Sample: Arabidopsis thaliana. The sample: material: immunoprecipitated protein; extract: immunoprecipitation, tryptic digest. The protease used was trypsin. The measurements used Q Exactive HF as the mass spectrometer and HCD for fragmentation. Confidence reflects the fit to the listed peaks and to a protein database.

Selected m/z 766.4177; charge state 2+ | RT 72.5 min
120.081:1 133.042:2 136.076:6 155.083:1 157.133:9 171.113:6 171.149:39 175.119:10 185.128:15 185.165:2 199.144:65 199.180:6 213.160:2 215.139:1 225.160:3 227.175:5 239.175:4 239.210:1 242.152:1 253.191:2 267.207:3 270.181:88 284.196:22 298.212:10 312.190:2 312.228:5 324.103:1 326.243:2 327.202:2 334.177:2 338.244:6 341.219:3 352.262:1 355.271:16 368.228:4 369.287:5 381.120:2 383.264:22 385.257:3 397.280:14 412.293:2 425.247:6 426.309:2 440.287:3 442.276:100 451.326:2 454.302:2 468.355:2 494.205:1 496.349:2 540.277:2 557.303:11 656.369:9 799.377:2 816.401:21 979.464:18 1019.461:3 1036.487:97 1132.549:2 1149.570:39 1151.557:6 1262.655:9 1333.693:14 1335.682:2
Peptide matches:
- VVALLGYC(+57.02)VDGPLR (confidence 0.99)
Modifications: carbamidomethylation on C8
Chemical formula: C69H114N18O19S
Calculated mass: 1530.8228 Da
Mass error: -1.3 ppm
Order not shown by the fragments: P12-L13
What each peak is:
120.081 1 ?
133.042 2 C(cam) immonium
136.076 6 Y immonium
155.083 1 internal GP
157.133 9 internal AL-CO
171.113 6 internal VA
171.149 39 a2
175.119 10 y1
185.128 15 internal AL
185.165 2 ?
199.144 65 b2
199.180 6 internal LL-CO
213.160 2 ?
215.139 1 ?
225.160 3 ?
227.175 5 internal LL
239.175 4 ?
239.210 1 ?
242.152 1 ?
253.191 2 ?
267.207 3 ?
270.181 88 b3
284.196 22 internal VAL
298.212 10 internal ALL
312.190 2 ?
312.228 5 ?
324.103 1 internal YC(+57.02)
326.243 2 ?
327.202 2 ?
334.177 2 internal LGY
338.244 6 ?
341.219 3 ?
352.262 1 ?
355.271 16 a4
368.228 4 y3-NH3
369.287 5 ?
381.120 2 internal GYC(+57.02)
383.264 22 b4
385.257 3 y3
397.280 14 internal VALL
412.293 2 ?
425.247 6 y4-NH3
426.309 2 ?
440.287 3 ?
442.276 100 y4
451.326 2 ?
454.302 2 ?
468.355 2 a5
494.205 1 internal LGYC(+57.02)
496.349 2 b5
540.277 2 y5-NH3
557.303 11 y5
656.369 9 y6
799.377 2 y7-NH3
816.401 21 y7
979.464 18 y8
1019.461 3 y9-NH3
1036.487 97 y9
1132.549 2 y10-NH3
1149.570 39 y10
1151.557 6 ?
1262.655 9 y11
1333.693 14 y12
1335.682 2 ?